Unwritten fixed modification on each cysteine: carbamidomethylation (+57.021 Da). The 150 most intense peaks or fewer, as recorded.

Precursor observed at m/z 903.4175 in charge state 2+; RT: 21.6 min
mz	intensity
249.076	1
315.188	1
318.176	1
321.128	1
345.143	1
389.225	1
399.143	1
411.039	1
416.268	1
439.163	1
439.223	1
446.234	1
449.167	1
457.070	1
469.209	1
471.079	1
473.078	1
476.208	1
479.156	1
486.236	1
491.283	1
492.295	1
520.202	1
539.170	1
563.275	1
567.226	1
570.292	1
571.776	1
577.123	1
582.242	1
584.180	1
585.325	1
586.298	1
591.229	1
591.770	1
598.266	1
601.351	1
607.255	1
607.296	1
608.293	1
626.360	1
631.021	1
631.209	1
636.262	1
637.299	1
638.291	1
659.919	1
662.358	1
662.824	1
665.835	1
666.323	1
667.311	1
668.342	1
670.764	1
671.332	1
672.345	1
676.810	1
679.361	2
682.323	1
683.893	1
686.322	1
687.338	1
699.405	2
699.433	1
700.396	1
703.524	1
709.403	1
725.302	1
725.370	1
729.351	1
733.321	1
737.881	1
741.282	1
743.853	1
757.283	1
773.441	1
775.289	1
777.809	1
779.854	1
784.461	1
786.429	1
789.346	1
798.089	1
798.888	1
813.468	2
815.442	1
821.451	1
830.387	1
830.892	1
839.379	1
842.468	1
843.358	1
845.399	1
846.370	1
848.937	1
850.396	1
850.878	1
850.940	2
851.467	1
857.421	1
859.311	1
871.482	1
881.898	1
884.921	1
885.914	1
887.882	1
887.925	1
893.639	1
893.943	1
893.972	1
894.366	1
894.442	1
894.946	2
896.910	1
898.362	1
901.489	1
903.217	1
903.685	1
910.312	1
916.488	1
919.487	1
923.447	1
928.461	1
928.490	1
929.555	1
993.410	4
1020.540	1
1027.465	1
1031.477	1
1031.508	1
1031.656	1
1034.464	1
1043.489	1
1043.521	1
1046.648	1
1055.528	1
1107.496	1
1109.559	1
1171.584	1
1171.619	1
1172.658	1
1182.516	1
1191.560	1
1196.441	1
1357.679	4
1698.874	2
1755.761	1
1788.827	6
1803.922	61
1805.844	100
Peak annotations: 1357.679 is y12, 993.410 is b8, 1171.584 is y11, 928.461 is y9, 586.298 is y11++, 318.176 is y3, 449.167 is b4, 1043.489 is y10, 446.234 is y5
Proposed sequence: AFDDWKDDNPRGAGNK, uncertain

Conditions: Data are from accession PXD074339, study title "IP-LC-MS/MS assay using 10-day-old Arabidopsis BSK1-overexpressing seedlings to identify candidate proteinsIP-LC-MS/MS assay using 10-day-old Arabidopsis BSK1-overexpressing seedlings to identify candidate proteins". The sample was obtained from Arabidopsis thaliana. The study seeks proteins that interact with the kinase BSK1 in Arabidopsis. Sample details: material: seedlings; time: 10 days; extract: anti-GFP immunoprecipitation. enzyme=trypsin. Note that the data were acquired on timsTOF Pro with CID fragmentation.